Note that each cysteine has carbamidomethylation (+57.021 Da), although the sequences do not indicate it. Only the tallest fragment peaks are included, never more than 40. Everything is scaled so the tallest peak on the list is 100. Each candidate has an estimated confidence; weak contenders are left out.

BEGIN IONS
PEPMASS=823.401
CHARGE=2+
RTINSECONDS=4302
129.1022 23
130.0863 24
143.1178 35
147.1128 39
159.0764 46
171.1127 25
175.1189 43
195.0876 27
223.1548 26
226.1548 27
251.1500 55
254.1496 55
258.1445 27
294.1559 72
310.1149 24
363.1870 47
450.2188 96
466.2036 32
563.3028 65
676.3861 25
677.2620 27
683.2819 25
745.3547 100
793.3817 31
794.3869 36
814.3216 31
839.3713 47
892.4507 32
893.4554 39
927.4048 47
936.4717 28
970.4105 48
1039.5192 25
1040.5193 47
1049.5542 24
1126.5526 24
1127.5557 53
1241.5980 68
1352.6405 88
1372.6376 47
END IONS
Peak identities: 147.1128 [y1], 363.1870 [y3], 450.2188 [y4], 563.3028 [y5], 676.3861 [y6], 936.4717 [y8], 1049.5542 [y9], 1352.6405 [y12], 745.3547 [y13²⁺], 294.1559 [b2], 466.2036 [b4], 839.3713 [b7], 970.4105 [b8], 130.0863 [y1-NH3], 258.1445 [y2-H2O], 129.1022 [a1], 195.0876 [HG internal], 310.1149 [HGD internal]
Peptide call: (+43.01)-LHGDMLEMILSSEK (0.99)
Modified residues: carbamylation on the N-terminus
Formula: C69H116N18O24S2
Cleavages seen: 11 of 13
Precursor neutral mass: 1644.787 Da
Residues the ladder does not order: G3-D4, S12-E13

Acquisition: Organism(s): Homo sapiens. Experimental condition: clinical group: histologically normal; time: adult; material: CD4+ T cells; extract: basic reversed-phase peptide fractionation; method: basic reversed-phase fractionation, LTQ Orbitrap Elite; fraction: 15. Proteins were proteolysed with trypsin. Fragmentation method: HCD.